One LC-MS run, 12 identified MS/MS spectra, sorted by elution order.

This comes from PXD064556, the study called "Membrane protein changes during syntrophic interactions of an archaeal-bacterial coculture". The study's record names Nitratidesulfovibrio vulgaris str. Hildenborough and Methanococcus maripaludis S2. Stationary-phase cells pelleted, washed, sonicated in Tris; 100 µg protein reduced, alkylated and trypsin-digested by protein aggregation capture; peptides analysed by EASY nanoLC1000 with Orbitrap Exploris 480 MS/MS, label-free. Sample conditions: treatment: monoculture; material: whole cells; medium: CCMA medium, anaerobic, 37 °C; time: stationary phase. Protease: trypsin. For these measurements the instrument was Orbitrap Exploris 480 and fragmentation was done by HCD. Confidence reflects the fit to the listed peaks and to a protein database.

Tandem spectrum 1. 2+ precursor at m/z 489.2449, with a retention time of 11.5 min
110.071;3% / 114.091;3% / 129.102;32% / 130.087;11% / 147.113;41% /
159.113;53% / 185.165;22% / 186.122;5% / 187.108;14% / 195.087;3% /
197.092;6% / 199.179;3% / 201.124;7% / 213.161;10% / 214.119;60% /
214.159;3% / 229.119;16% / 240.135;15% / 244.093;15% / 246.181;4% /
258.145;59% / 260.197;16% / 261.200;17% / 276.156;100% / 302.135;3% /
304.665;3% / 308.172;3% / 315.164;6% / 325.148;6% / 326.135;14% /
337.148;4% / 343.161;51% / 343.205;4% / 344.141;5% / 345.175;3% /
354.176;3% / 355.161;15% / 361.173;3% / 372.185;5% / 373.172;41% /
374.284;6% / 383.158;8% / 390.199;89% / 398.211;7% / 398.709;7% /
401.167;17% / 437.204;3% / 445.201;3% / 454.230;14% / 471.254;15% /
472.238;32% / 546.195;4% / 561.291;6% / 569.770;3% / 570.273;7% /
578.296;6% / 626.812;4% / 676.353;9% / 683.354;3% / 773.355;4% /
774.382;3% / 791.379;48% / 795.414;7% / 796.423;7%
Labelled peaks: 147.11 [y1+]; 246.18 [y2+]; 676.35 [y6+]; 791.38 [y7+]; 187.11 [b2+]; 302.14 [b3+]; 129.10 [y1-H2O+]; 130.09 [y1-NH3+]; 472.24 [y4-H2O+]; 159.11 [a2+]
Interpretation: SVDSVDEVK
Estimated confidence: 95%
Competing matches: none
Precursor mass error: +4.0 ppm | Explained intensity: 25% | Bonds covered: 4 of 8 | Taxon: Methanococcus maripaludis

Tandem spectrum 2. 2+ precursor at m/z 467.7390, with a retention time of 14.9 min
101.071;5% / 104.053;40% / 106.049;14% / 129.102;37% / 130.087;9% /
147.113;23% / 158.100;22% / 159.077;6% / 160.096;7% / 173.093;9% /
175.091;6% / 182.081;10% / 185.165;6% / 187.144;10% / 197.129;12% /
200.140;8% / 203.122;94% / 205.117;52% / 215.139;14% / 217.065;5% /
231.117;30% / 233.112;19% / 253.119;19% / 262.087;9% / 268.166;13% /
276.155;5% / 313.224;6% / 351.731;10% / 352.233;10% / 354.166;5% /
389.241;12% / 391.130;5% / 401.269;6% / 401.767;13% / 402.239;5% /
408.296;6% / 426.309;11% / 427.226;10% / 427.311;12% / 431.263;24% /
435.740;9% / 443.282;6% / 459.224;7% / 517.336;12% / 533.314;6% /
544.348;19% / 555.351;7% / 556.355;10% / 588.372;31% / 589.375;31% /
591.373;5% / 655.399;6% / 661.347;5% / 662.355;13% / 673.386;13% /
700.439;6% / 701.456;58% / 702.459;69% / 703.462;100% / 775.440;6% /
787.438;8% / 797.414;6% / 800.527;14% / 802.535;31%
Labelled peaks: 147.11 [y1+]; 431.26 [y4+]; 544.35 [y5+]; 673.39 [y6+]; 787.44 [y7+]; 262.09 [b2+]; 391.13 [b3+]; 129.10 [y1-H2O+]; 130.09 [y1-NH3+]; 435.74 [p-CH4SO++]; 459.22 [p-NH3++]; 104.05 [imm. M]
Interpretation: M(+15.99)NELGNLK
Estimated confidence: 90%
Competing matches: none
Precursor mass error: +4.8 ppm | Explained intensity: 19% | Bonds covered: 5 of 7 | Taxon: Methanococcus maripaludis

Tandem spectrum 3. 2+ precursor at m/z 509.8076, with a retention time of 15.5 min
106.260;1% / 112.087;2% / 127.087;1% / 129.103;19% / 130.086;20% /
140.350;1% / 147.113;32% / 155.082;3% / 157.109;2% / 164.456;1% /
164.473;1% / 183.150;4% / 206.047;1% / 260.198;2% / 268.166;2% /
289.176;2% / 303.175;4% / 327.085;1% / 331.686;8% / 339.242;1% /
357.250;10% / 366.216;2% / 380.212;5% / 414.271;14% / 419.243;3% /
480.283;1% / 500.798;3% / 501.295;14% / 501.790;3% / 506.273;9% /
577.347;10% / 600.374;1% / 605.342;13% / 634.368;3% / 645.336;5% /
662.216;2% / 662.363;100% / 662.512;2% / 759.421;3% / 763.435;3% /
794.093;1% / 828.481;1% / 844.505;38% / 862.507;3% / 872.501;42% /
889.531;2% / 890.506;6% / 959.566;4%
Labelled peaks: 147.11 [y1+]; 260.20 [y2+]; 357.25 [y3+]; 414.27 [y4+]; 600.37 [y6+]; 763.44 [y7+]; 862.51 [y8+]; 419.24 [b3+]; 506.27 [b4+]; 605.34 [b5+]; 303.18 [b5++]; 662.36 [b6+]; 331.69 [b6++]; 759.42 [b7+]; 380.21 [b7++]; 872.50 [b8+]; 129.10 [y1-H2O+]; 130.09 [y1-NH3+]; 339.24 [y3-H2O+]; 645.34 [b6-NH3+]; 577.35 [a5+]; 634.37 [a6+]; 844.51 [a8+]; 500.80 [p-H2O++]; 501.30 [p-NH3++]; 127.09 [internal-GP-CO]; 155.08 [internal-GP]; 268.17 [internal-GPL]; 112.09 [imm. R-NH3]
Interpretation: RVYSVGPLK
Estimated confidence: 99%
Competing matches: none
Precursor mass error: +3.5 ppm | Explained intensity: 90% | Bonds covered: 8 of 8 | Taxon: Methanococcus maripaludis

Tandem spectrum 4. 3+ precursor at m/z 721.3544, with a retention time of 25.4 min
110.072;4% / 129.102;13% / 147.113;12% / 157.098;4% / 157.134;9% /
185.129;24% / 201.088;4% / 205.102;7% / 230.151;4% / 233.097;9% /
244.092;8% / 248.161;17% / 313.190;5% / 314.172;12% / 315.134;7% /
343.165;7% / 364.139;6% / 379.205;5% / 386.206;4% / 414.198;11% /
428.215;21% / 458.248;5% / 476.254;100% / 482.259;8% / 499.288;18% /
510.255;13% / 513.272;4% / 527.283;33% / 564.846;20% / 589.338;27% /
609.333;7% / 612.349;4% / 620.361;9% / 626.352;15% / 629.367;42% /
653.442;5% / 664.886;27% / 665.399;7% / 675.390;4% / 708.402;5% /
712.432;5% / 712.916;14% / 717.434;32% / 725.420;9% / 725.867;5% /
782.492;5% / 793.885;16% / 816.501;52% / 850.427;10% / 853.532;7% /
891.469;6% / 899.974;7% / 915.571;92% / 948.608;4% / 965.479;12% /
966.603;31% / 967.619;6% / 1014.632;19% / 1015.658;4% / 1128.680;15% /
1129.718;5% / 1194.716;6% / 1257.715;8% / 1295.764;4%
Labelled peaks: 675.39 [y5+]; 891.47 [y7+]; 793.89 [y13++]; 850.43 [y14++]; 899.97 [y15++]; 965.48 [y16++]; 233.10 [b2+]; 364.14 [b3+]; 205.10 [a2+]; 110.07 [imm. H]
Interpretation: TMMVIHAMENLSEDKKER
Estimated confidence: 90%
Competing matches: none
Precursor mass error: +3.9 ppm | Explained intensity: 9% | Bonds covered: 6 of 17 | Taxon: Methanococcus maripaludis
Looks chimeric with: LAENVVVKIPMTK (2+, m/z 721.43): 147.11 [y1+]; 185.13 [b2+]; 248.16 [y2+]; 314.17 [b3+]; 379.21 [y3+]; 428.22 [b4+]; 476.25 [y4+]; 527.28 [b5+]; 589.34 [y5+]; 626.35 [b6+]; 717.43 [y6+]; 725.42 [b7+]; 915.57 [y8+]; 966.60 [b9+]

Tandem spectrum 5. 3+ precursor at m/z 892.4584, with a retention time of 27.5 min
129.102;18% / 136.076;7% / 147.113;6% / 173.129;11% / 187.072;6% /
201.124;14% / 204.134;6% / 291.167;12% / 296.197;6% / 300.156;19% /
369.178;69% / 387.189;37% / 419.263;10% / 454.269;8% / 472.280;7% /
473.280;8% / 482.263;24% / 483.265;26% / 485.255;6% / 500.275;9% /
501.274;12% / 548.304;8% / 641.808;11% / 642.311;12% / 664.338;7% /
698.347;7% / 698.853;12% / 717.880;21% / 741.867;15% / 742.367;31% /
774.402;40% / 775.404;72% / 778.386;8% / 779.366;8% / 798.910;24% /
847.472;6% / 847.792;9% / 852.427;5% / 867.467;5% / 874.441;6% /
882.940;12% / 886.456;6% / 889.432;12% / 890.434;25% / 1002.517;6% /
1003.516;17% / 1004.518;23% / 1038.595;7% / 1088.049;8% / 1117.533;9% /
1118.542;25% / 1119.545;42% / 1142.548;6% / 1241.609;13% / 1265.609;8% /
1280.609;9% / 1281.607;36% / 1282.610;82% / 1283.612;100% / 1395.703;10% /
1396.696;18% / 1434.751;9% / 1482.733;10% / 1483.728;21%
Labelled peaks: 147.11 [y1+]; 1434.75 [y13+]; 717.88 [y13++]; 867.47 [y16++]; 1088.05 [y19++]; 501.27 [b5+]; 664.34 [b6+]; 1142.55 [b10+]; 1241.61 [b11+]; 852.43 [b15++]; 129.10 [y1-H2O+]; 201.12 [y2-NH3+]; 1265.61 [y23-NH3++]; 483.27 [b5-H2O+]; 886.46 [p-H2O+++]; 136.08 [imm. Y]
Interpretation: KGDSIYYDSIVPHDLHAFGKDVAK
Estimated confidence: 90%
Competing matches: none
Precursor mass error: +5.3 ppm | Explained intensity: 15% | Bonds covered: 7 of 23 | Taxon: Methanococcus maripaludis

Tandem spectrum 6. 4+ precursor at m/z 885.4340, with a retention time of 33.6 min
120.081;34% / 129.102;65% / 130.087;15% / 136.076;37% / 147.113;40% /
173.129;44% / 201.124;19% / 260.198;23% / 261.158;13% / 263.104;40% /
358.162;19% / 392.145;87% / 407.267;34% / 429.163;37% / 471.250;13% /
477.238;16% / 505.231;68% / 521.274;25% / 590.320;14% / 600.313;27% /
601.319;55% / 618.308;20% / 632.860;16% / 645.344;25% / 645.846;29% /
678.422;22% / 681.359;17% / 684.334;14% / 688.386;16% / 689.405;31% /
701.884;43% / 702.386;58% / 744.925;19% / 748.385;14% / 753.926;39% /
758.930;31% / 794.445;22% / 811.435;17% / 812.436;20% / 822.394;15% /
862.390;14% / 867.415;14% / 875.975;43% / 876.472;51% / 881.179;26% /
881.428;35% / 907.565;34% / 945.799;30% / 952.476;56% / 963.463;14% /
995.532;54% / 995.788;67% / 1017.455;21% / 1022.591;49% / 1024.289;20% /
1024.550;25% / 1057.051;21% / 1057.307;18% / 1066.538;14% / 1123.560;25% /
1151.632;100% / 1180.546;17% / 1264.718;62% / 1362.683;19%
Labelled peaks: 147.11 [y1+]; 261.16 [y2+]; 521.27 [y4+]; 684.33 [y5+]; 812.44 [y6+]; 952.48 [y16++]; 1123.56 [y19++]; 945.80 [y24+++]; 429.16 [b4+]; 1017.46 [b9+]; 822.39 [b22+++]; 129.10 [y1-H2O+]; 130.09 [y1-NH3+]; 1057.05 [y18-H2O++]; 881.18 [p-NH3++++]; 120.08 [imm. F]; 136.08 [imm. Y]; 881.43 [p-NH3++++ isotope]
Interpretation: (-17.03)-QTTDFKPSEYLDNIGEHVVGHNYVKYPYNK
Estimated confidence: 90%
Competing matches: none
Precursor mass error: +6.4 ppm | Explained intensity: 26% | Bonds covered: 11 of 29 | Taxon: Methanococcus maripaludis

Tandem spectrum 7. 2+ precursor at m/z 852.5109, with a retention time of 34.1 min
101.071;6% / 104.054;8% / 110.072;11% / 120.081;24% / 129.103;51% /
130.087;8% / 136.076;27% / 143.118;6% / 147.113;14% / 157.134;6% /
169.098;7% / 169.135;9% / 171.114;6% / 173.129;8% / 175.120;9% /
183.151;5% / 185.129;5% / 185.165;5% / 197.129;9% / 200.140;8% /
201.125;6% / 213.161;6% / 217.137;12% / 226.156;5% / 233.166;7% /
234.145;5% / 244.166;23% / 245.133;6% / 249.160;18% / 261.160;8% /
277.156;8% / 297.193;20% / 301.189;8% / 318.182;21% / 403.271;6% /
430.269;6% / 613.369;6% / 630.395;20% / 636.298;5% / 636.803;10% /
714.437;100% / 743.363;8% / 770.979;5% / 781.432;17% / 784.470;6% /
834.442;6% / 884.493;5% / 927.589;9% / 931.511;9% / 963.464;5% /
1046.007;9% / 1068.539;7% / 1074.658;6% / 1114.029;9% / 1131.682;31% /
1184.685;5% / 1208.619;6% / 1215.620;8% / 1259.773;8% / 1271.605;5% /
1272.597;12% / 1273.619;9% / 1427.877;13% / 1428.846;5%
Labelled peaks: 147.11 [y1+]; 244.17 [y2+]; 927.59 [y9+]; 1074.66 [y10+]; 1131.68 [y11+]; 1259.77 [y12+]; 630.40 [y12++]; 1427.88 [y14+]; 714.44 [y14++]; 770.98 [y15++]; 277.16 [b2+]; 129.10 [y1-H2O+]; 130.09 [y1-NH3+]; 226.16 [y2-H2O+]; 249.16 [a2+]; 143.12 [internal-GL-CO]; 169.10 [internal-PA]; 171.11 [internal-GL]; 185.17 [internal-IV-CO]; 200.14 [internal-AK]; 213.16 [internal-IV]; 297.19 [internal-PAK]; 318.18 [internal-FGL]; 120.08 [imm. F]; 136.08 [imm. Y]
Interpretation: YLPAKGFGLLIVSTPK
Estimated confidence: 99%
Competing matches: none
Precursor mass error: +3.0 ppm | Explained intensity: 60% | Bonds covered: 8 of 15 | Taxon: Methanococcus maripaludis

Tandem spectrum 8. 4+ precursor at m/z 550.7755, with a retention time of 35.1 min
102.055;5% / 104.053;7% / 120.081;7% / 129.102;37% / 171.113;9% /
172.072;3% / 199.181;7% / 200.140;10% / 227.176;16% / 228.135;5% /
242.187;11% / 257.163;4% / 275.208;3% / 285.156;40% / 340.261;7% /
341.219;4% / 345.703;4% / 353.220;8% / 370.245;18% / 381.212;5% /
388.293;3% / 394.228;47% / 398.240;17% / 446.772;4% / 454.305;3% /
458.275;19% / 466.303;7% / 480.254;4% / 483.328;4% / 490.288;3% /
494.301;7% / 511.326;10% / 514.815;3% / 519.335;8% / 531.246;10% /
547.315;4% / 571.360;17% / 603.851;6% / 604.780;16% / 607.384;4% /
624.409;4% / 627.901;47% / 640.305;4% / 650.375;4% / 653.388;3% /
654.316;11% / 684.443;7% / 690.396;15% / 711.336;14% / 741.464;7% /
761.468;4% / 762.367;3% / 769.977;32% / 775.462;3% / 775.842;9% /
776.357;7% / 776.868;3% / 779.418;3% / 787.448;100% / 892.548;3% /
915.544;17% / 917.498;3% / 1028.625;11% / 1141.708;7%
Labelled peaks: 275.21 [y2+]; 388.29 [y3+]; 519.34 [y4+]; 650.38 [y5+]; 779.42 [y6+]; 531.25 [b8++]; 604.78 [b9++]; 654.32 [b10++]; 711.34 [b11++]; 129.10 [y1-H2O+]; 102.06 [imm. E]; 104.05 [imm. M]; 120.08 [imm. F]
Interpretation: REPEMFRDFVNEMMIKK
Estimated confidence: 90%
Competing matches: none
Precursor mass error: +4.1 ppm | Explained intensity: 18% | Bonds covered: 8 of 16 | Taxon: Methanococcus maripaludis

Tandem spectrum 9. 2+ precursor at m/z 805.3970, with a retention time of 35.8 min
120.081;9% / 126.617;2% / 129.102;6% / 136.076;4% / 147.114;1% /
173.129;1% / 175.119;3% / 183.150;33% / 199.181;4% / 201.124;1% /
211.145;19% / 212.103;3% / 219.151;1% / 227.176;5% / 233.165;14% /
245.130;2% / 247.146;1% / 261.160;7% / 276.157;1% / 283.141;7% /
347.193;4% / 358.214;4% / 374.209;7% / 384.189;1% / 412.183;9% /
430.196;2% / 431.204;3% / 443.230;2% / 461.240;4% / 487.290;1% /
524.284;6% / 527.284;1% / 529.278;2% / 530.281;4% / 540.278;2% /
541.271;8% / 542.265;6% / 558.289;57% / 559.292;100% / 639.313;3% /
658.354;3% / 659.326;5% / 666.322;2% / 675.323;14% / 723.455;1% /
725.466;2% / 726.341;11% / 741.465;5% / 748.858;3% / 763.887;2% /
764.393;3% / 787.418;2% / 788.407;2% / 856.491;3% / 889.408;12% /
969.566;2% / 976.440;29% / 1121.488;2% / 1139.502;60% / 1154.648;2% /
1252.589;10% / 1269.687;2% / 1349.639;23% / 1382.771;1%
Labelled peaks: 175.12 [y1+]; 524.28 [y4+]; 639.31 [y5+]; 726.34 [y6+]; 889.41 [y7+]; 976.44 [y8+]; 1139.50 [y9+]; 1252.59 [y10+]; 1349.64 [y11+]; 675.32 [y11++]; 748.86 [y12++]; 261.16 [b2+]; 358.21 [b3+]; 1121.49 [y9-H2O+]; 666.32 [y11-H2O++]; 233.17 [a2+]; 374.21 [internal-PIY]; 461.24 [internal-PIYS]; 120.08 [imm. F]; 136.08 [imm. Y]
Interpretation: IFPIYSYSDTTFR
Estimated confidence: 90%
Competing matches: none
Precursor mass error: -1.8 ppm | Explained intensity: 41% | Bonds covered: 10 of 12 | Taxon: Methanococcus maripaludis

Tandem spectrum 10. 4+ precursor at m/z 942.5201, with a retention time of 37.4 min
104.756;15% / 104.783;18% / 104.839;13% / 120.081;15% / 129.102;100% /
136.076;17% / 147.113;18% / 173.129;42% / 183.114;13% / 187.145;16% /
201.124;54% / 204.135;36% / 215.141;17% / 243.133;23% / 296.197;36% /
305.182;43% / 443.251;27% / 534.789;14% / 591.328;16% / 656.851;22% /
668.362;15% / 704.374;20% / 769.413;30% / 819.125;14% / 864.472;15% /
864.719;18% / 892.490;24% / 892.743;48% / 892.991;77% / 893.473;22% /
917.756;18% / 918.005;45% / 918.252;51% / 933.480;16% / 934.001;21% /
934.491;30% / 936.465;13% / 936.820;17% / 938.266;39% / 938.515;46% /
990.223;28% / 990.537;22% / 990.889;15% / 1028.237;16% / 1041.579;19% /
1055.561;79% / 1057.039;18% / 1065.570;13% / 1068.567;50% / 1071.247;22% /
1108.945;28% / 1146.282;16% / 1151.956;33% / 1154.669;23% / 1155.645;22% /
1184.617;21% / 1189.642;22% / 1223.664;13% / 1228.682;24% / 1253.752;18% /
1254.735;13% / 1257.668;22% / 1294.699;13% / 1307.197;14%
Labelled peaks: 147.11 [y1+]; 204.14 [y2+]; 305.18 [y3+]; 668.36 [y6+]; 769.41 [y7+]; 1068.57 [y10+]; 534.79 [y10++]; 591.33 [y11++]; 656.85 [y12++]; 1055.56 [y19++]; 1257.67 [y22++]; 1307.20 [y23++]; 1028.24 [y27+++]; 1071.25 [y28+++]; 1108.95 [y29+++]; 1151.96 [y30+++]; 1189.64 [y31+++]; 892.49 [y31++++]; 917.76 [y32++++]; 201.12 [b2+]; 443.25 [b4+]; 1041.58 [b9+]; 1154.67 [b10+]; 1253.75 [b11+]; 819.13 [b21+++]; 129.10 [y1-H2O+]; 1294.70 [y12-H2O+]; 183.11 [b2-H2O+]; 296.20 [b3-H2O+]; 173.13 [a2+]; 938.27 [p-NH3++++]; 187.15 [internal-TI-CO]; 215.14 [internal-TI]; 243.13 [internal-IE]; 120.08 [imm. F]; 136.08 [imm. Y]; 892.74 [y31++++ isotope]; 892.99 [y31++++ 2nd isotope]; 918.01 [y32++++ isotope]; 918.25 [y32++++ 2nd isotope]; 938.52 [p-NH3++++ isotope]
Interpretation: VTIELEDKLLVFEKPKVQVMDMLGNKTYSITGK
Estimated confidence: 99%
Competing matches: none
Precursor mass error: +5.6 ppm | Explained intensity: 75% | Bonds covered: 18 of 32 | Taxon: Methanococcus maripaludis

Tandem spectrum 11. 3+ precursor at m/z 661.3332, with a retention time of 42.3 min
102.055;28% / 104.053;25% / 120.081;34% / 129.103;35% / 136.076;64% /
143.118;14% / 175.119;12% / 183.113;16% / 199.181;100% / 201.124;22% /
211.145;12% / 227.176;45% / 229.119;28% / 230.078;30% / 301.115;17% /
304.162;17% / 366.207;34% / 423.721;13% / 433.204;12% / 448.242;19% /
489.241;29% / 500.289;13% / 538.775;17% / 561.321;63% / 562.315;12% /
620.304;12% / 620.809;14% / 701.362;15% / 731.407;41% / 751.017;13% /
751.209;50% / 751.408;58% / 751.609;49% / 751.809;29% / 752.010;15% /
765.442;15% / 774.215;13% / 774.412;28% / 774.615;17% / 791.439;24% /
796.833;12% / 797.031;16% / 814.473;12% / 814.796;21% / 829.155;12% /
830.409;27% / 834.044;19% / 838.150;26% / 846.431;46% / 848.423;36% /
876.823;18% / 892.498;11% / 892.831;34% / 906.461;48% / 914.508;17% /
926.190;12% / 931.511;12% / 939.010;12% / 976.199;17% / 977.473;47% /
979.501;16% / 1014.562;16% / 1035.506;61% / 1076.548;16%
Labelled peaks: 448.24 [y4+]; 561.32 [y5+]; 791.44 [y7+]; 906.46 [y8+]; 1035.51 [y9+]; 848.42 [b7+]; 538.78 [b9++]; 129.10 [y1-H2O+]; 774.41 [y7-NH3+]; 500.29 [b4-H2O+]; 701.36 [b6-H2O+]; 830.41 [b7-H2O+]; 102.06 [a1+]; 104.05 [imm. M]; 120.08 [imm. F]
Interpretation: EFKLSNEVEDMVLDSVK
Estimated confidence: 90%
Competing matches: none
Precursor mass error: +3.2 ppm | Explained intensity: 28% | Bonds covered: 6 of 16 | Taxon: Methanococcus maripaludis

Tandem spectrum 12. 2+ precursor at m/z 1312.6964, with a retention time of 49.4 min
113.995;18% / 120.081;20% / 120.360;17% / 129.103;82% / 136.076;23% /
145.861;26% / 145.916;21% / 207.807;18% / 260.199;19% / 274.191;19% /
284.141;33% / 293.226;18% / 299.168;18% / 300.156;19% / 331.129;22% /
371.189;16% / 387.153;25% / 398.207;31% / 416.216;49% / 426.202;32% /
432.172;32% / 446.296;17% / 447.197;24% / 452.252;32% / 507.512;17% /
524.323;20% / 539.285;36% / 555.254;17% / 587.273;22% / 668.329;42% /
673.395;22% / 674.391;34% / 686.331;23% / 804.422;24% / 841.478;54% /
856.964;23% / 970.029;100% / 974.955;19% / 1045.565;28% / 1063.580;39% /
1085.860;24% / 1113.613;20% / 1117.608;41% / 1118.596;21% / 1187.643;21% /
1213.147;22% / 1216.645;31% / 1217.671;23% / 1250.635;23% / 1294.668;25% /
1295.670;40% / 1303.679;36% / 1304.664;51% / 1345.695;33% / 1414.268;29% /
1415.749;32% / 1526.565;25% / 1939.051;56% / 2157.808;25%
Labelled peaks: 260.20 [y2+]; 446.30 [y4+]; 674.39 [y6+]; 1045.57 [y9+]; 1415.75 [y13+]; 1939.05 [y18+]; 970.03 [y18++]; 371.19 [b4+]; 587.27 [b6+]; 686.33 [b7+]; 129.10 [y1-H2O+]; 1118.60 [y21-H2O++]; 668.33 [b7-H2O+]; 1303.68 [p-H2O++]; 300.16 [internal-EGI]; 524.32 [internal-PANLK]
Interpretation: AEGIESVPANLKAALDELENNSVLK
Estimated confidence: 90%
Competing matches: none
Precursor mass error: +3.0 ppm | Explained intensity: 33% | Bonds covered: 8 of 24 | Taxon: Methanococcus maripaludis